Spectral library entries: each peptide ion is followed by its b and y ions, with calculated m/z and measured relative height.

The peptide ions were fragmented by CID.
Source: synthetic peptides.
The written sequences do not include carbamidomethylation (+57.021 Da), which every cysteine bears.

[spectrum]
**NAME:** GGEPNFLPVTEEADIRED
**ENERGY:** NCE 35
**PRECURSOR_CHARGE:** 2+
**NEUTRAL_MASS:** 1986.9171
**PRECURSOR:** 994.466
mz	Relative intensity	ion
419.1885	6	y3
532.2725	10	y4
602.2569	5	b6
647.2995	3	y5
715.3409	31	b7
718.3366	3	y6
847.3792	5	y7
863.4258	4	b16(2+)
872.9230	56	y15(2+)
911.4622	7	b9
927.9471	6	b17(2+)
937.4443	2	y16(2+)
976.4218	3	y8
1012.5098	2	b10
1077.4695	12	y9
1141.5524	3	b11
1176.5378	1	y10
1270.5950	2	b12
1273.5907	100	y11
1341.6321	3	b13
1386.6747	16	y12
1456.6591	5	b14
1533.7432	3	y13
1569.7432	7	b15

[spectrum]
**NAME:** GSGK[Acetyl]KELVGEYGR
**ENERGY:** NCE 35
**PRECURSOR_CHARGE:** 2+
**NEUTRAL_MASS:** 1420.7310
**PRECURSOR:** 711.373
mz	Relative intensity	ion
232.1404	3	y2
315.1663	2	b6(2+)
372.1878	15	b4
395.2037	29	y3
500.2827	7	b5
514.2745	1	b10(2+)
524.2463	9	y4
525.7825	5	y9(2+)
581.2678	100	y5
595.8062	1	b11(2+)
610.8353	25	y10(2+)
629.3253	18	b6
639.3461	25	y11(2+)
680.3362	46	y6
682.8621	10	y12(2+)
742.4094	18	b7
793.4203	55	y7
841.4778	41	b8
898.4993	4	b9
922.4629	93	y8
1027.5419	18	b10
1050.5579	51	y9
1190.6052	5	b11
1247.6266	3	b12

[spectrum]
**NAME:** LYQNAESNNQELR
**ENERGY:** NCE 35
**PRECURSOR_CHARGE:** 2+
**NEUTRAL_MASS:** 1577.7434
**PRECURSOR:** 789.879
mz	Relative intensity	ion
277.1547	4	b2
288.2030	12	y2
405.2133	9	b3
417.2456	16	y3
519.2562	6	b4
545.3042	20	y4
590.2933	24	b5
651.8053	56	y11(2+)
659.3471	22	y5
719.3359	18	b6
733.3369	12	y12(2+)
773.3900	40	y6
806.3679	3	b7
860.4221	100	y7
920.4108	5	b8
989.4647	82	y8
1034.4537	5	b9
1060.5018	32	y9
1162.5123	8	b10
1174.5447	47	y10
1291.5549	8	b11
1302.6033	8	y11
1404.6390	11	b12